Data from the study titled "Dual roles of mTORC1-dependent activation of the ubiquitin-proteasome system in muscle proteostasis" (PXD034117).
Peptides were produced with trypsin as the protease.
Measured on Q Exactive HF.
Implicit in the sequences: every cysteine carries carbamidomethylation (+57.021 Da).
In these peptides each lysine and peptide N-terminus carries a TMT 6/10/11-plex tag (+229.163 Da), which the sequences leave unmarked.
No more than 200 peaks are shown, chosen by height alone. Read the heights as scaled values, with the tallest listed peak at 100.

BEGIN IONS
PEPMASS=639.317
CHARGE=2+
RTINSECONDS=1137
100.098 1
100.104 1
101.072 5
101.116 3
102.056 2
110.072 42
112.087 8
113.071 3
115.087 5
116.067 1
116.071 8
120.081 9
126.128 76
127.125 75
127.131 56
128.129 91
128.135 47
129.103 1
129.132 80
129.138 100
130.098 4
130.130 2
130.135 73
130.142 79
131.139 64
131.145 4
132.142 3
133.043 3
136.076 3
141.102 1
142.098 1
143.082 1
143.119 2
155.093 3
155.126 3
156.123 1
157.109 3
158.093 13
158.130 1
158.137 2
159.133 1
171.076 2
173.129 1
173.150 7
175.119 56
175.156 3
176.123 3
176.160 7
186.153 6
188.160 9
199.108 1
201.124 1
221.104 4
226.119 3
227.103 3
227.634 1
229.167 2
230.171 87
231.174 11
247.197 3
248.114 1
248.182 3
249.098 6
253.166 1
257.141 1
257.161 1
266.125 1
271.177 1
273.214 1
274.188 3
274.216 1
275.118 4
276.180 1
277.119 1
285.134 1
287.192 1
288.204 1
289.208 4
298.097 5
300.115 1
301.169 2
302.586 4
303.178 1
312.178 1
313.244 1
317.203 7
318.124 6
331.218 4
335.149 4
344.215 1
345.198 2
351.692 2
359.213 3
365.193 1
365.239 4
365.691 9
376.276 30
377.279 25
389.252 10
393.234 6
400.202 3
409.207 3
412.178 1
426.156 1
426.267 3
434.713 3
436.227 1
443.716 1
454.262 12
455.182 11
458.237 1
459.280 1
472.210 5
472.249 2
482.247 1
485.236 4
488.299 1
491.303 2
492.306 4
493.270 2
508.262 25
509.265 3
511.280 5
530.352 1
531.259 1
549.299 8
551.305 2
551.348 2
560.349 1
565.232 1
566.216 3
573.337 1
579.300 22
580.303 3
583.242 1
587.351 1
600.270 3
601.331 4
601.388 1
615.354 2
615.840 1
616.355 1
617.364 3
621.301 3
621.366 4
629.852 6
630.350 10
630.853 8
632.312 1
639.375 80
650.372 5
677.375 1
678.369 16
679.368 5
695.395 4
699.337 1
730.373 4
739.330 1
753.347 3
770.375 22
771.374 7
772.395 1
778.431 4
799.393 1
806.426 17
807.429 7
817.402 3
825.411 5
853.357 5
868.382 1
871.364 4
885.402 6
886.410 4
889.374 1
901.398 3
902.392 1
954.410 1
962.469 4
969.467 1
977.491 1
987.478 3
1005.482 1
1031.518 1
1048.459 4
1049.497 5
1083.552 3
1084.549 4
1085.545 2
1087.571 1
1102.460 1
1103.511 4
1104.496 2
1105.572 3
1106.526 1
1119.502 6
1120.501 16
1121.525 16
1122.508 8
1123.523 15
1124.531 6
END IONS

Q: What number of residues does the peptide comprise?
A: A total of 8 residues.

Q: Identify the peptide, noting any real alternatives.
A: {"YDAVQHCR": 0.99}

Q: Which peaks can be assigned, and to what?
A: 101.07 = Imm-Q, 110.07 = Imm-H, 112.09 = Imm-R-NH3, 126.13 = tag reporter, 127.13 = tag reporter, 127.13 = tag reporter, 128.13 = tag reporter, 128.14 = tag reporter, 129.13 = tag reporter, 129.14 = tag reporter, 130.13 = tag reporter, 130.14 = tag reporter, 130.14 = tag reporter, 131.14 = tag reporter, 131.15 = tag reporter, 132.14 = tag reporter isotope, 133.04 = Imm-C(cam), 136.08 = Imm-Y, 157.11 = y1-H2O, 158.09 = y1-NH3, 175.12 = y1, 176.12 = y1 isotope, 230.17 = cleaved tag, 231.17 = cleaved tag isotope, 318.12 = y2-NH3, 335.15 = y2, 365.19 = int. VQH, 365.24 = a1, 393.23 = b1, 426.16 = int. QHC, 455.18 = y3-NH3, 472.21 = y3, 472.25 = b6^2+, 508.26 = b2, 509.27 = b2 isotope, 551.31 = a3, 579.30 = b3, 580.30 = b3 isotope, 583.24 = y4-NH3, 600.27 = y4, 650.37 = a4, 678.37 = b4, 679.37 = b4 isotope, 699.34 = y5, 753.35 = y6-NH3, 770.38 = y6, 771.37 = y6 isotope, 778.43 = a5, 806.43 = b5, 807.43 = b5 isotope, 868.38 = y7-NH3, 885.40 = y7, 886.41 = y7 isotope, 1103.51 = b7

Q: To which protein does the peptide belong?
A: Choline-phosphate cytidylyltransferase A (Pcyt1a, P49586), residues 133 to 140.

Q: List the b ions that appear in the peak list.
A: b1, b2, b3, b4, b5, b6 and b7.

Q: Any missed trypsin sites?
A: No.

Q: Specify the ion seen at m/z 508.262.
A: Assignment for m/z 508.262: b2, i.e. the first 2 residues (YD), charge 1+.